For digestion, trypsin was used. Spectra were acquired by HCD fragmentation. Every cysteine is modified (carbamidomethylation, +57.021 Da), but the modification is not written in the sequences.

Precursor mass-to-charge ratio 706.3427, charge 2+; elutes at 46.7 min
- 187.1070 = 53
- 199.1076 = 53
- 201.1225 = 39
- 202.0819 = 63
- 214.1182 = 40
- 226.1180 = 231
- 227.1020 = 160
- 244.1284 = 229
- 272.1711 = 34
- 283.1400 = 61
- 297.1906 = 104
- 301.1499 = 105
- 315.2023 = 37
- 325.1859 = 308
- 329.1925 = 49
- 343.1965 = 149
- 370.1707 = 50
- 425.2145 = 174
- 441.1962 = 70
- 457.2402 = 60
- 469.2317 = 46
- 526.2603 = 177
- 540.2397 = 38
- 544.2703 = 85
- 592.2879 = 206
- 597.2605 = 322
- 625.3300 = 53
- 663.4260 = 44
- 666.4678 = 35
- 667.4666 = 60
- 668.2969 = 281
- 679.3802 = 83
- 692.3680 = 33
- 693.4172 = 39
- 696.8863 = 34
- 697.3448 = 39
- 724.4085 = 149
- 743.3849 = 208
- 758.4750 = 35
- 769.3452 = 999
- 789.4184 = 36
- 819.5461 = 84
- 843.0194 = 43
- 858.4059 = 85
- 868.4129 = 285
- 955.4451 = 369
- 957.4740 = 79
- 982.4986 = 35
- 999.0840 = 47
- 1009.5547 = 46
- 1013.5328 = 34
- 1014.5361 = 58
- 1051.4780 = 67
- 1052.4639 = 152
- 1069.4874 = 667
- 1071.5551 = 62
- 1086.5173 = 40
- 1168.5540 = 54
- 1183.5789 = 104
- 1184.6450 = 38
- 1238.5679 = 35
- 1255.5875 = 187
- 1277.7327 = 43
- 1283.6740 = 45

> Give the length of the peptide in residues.
Its length is 13 residues.

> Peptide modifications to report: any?
Yes. What should be reported: carbamylation on the N-terminus.

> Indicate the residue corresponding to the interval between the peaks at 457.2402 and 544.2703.
It works out to 87.0301, which fits serine (S) (residue mass 87.0320).

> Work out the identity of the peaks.
425.2145 [y3 +YSR]; 540.2397 [y4 +D]; 597.2605 [y5 +G]; 668.2969 [y6 +A]; 769.3452 [y7 +T]; 868.4129 [y8 +V]; 955.4451 [y9 +S]; 1069.4874 [y10 +N]; 1168.5540 [y11 +V]; 1255.5875 [y12 +S]; 244.1284 [b2 +[+43.0058]-LS]; 343.1965 [b3 +V]; 457.2402 [b4 +N]; 544.2703 [b5 +S]; 1051.4780 [y10-18]; 1052.4639 [y10-17]; 1238.5679 [y12-17]; 226.1180 [b2-18]; 325.1859 [b3-18]; 526.2603 [b5-18]; 625.3300 [b6-18]; 315.2023 [a3]; 187.1070 [int. SV]; 201.1225 [int. VT]; 202.0819 [int. NS]; 214.1182 [int. VN]; 283.1400 [int. SVN-18]; 301.1499 [int. SVN]

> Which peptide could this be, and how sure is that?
{"[+43.0058]-LSVNSVTAGDYSR": "99%"}